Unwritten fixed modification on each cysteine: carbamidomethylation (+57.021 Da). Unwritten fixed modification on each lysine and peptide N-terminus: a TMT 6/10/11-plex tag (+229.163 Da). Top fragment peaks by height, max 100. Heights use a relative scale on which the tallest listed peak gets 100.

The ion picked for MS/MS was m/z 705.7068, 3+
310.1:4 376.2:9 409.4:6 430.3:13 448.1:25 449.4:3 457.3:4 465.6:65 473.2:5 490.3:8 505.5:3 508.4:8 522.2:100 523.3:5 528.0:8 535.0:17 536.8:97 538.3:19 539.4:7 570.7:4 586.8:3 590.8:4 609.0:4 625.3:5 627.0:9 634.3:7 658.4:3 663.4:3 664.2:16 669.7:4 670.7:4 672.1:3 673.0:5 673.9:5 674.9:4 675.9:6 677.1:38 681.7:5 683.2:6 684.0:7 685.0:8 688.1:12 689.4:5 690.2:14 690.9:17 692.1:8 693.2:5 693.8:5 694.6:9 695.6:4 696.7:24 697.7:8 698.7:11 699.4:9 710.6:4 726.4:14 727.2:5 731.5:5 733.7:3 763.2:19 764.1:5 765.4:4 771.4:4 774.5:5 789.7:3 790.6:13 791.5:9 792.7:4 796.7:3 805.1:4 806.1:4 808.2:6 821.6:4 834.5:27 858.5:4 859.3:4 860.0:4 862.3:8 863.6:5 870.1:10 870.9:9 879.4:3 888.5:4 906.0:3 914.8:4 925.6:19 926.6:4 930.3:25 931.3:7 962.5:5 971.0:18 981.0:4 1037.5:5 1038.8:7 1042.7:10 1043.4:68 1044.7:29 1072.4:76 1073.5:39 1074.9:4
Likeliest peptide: NQDSGQAIPLVVESCIR
Match probability: 99%
Elemental formula: C86[13C]4H152N25[15N]O30S; Precursor mass error: -0.3 ppm; Backbone bonds with an ion: 9 of 16; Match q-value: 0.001; Precursor neutral mass: 2114.099 Da
Interpreted peaks: {"y3": 448.1, "y4": 535.0, "y5": 664.2, "y6": 763.2, "y7": 862.3, "y9": 1072.4, "y9(2+)": 536.8, "b6": 859.3, "b7": 930.3, "b7(2+)": 465.6, "b8": 1043.4, "b8(2+)": 522.2, "b11(2+)": 677.1, "b12(2+)": 726.4, "b13(2+)": 790.6, "b14(2+)": 834.5, "b16(2+)": 971.0, "y6 13C": 764.1, "b7 13C": 931.3, "y9 13C": 1073.5}

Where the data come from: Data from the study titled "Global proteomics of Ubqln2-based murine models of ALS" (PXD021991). The study covers Homo sapiens and Mus musculus. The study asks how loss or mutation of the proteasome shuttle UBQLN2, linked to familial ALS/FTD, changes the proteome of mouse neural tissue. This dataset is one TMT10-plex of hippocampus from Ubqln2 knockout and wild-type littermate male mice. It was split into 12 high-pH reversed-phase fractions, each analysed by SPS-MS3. The sample: material: hippocampus; tmt channels: Ubqln2 knockout and wild type littermates mixed; method: TMT10-plex SPS-MS3, Orbitrap Fusion; fraction: 12. Digested with trypsin. The spectra were recorded with CID fragmentation. Fragment masses are of low resolution, good to about 0.5 m/z.